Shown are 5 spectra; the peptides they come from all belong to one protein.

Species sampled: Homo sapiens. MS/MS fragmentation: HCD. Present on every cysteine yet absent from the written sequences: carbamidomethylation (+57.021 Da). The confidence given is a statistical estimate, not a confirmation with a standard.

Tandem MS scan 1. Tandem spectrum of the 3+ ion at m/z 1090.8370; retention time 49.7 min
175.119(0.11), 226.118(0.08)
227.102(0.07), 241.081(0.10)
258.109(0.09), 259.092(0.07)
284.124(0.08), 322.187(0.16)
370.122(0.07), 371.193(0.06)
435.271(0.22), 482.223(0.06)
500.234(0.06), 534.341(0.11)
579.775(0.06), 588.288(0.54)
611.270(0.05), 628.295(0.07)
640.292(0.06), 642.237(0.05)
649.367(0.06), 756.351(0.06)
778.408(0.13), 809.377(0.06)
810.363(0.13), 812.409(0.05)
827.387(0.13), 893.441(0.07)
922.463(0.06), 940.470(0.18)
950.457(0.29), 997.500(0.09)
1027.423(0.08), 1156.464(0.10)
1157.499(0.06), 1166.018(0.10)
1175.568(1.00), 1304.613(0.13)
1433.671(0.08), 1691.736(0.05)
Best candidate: QELEGAQALGPEVQEEEEEPQGDEDVLFR (confident)
Peak labels:
mz,ion
175.119,y1
226.118,internal-PQ
227.102,internal-PE
241.081,b2-NH3
258.109,b2
259.092,internal-EE
284.124,internal-GPE
322.187,y2
371.193,b3
435.271,y3
482.223,b4-H2O
500.234,b4
534.341,y4
579.775,y10-NH3^2+
588.288,y10^2+
611.270,b6-NH3
628.295,b6
642.237,internal-PQGDED
649.367,y5
756.351,b7
778.408,y6
809.377,b8-H2O
810.363,b8-NH3
827.387,b8
893.441,y7
922.463,b9-H2O
940.470,b9
950.457,y8
997.500,b10
1157.499,y20-NH3^2+
1166.018,y20^2+
1175.568,y10
1304.613,y11
1691.736,y14

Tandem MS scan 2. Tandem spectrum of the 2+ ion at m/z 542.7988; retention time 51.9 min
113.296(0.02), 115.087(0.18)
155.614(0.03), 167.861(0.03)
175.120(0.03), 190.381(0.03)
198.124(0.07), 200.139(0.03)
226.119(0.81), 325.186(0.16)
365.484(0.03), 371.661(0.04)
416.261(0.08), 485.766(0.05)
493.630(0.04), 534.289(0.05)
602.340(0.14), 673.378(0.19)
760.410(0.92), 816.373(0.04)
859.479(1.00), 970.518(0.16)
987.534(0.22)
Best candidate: PQVSAWAGLR (confident)
Peak labels:
mz,ion
175.120,y1
198.124,a2
226.119,b2
325.186,b3
416.261,y4
534.289,parent-NH3^2+
602.340,y5
673.378,y6
760.410,y7
859.479,y8
970.518,y9-NH3
987.534,y9

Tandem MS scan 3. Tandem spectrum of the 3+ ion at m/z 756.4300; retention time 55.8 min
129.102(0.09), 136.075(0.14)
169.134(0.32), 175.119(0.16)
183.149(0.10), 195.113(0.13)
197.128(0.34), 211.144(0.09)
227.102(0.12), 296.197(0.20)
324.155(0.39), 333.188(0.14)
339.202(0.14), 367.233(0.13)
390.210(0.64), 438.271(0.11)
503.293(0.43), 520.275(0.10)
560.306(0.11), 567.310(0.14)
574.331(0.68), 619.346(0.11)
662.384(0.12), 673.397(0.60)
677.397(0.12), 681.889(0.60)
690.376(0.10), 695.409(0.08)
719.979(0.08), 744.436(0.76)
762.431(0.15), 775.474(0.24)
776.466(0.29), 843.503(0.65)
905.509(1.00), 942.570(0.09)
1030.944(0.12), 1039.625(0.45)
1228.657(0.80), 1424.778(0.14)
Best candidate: [Gln->pyro-Glu]-QVKPLQVEPPEPVVAVALGASR (confident)
Peak labels:
mz,ion
169.134,internal-PV-CO
175.119,y1
183.149,internal-PL-CO
195.113,internal-PP
197.128,internal-PV
211.144,internal-PL
227.102,internal-EP
296.197,internal-PVV
324.155,internal-EPP
333.188,y3
339.202,b3
367.233,internal-PVVA
390.210,y4
438.271,internal-PLQV
503.293,y5
520.275,internal-PPEPV
567.310,internal-PLQVE
574.331,y6
619.346,internal-PPEPVV
673.397,y7
677.397,b6
681.889,y14^2+
744.436,y8
762.431,b14^2+
776.466,b7
843.503,y9
905.509,b8
942.570,y10
1039.625,y11
1228.657,b11
1424.778,b13

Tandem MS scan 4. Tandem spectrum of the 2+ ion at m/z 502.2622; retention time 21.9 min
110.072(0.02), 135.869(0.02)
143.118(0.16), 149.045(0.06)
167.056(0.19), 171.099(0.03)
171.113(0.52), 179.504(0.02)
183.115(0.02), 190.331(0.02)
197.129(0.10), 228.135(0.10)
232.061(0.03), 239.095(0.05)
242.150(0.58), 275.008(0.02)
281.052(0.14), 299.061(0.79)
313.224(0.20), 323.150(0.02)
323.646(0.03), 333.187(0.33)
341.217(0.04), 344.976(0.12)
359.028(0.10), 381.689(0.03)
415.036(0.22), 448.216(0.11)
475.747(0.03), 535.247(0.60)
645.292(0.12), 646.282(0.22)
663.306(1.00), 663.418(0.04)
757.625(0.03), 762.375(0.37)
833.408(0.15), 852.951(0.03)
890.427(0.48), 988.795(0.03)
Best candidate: LGAVQSDTGR (confident)
Peak labels:
mz,ion
143.118,a2
171.113,b2
228.135,internal-VQ
242.150,b3
313.224,a4
323.150,y6-H2O^2+
323.646,y6-NH3^2+
333.187,y3
341.217,b4
381.689,y7^2+
448.216,y4
535.247,y5
645.292,y6-H2O
646.282,y6-NH3
663.306,y6
762.375,y7
833.408,y8
890.427,y9

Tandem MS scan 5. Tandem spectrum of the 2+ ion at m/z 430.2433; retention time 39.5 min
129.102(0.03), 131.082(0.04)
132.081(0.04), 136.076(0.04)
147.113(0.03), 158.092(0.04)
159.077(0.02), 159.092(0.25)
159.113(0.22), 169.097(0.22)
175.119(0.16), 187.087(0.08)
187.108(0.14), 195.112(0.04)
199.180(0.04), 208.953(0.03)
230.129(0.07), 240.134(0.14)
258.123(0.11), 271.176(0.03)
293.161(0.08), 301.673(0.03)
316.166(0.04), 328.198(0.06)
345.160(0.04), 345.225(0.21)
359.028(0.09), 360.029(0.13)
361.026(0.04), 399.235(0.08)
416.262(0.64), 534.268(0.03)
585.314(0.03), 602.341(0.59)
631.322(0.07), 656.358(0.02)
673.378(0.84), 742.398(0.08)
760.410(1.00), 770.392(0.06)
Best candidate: VSAWAGLR (confident)
Peak labels:
mz,ion
131.082,internal-SA-CO
158.092,y1-NH3
159.077,internal-SA
159.092,imm(W)
159.113,a2
169.097,b2-H2O
175.119,y1
187.108,b2
230.129,internal-AW-CO
240.134,b3-H2O
258.123,internal-AW
271.176,y2-NH3
293.161,y5-NH3^2+
301.673,y5^2+
328.198,y3-NH3
345.225,y3
399.235,y4-NH3
416.262,y4
585.314,y5-NH3
602.341,y5
656.358,y6-NH3
673.378,y6
742.398,y7-H2O
760.410,y7

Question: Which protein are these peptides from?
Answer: Mucosal addressin cell adhesion molecule 1 (MADCAM1, Q13477).

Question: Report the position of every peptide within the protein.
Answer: QVKPLQVEPPEPVVAVALGASR (22-43), LGAVQSDTGR (67-76), QELEGAQALGPEVQEEEEEPQGDEDVLFR (156-184), PQVSAWAGLR (363-372), VSAWAGLR (365-372).

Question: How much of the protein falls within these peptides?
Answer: Residues covered: 71; residues in the protein: 382; coverage: 19%.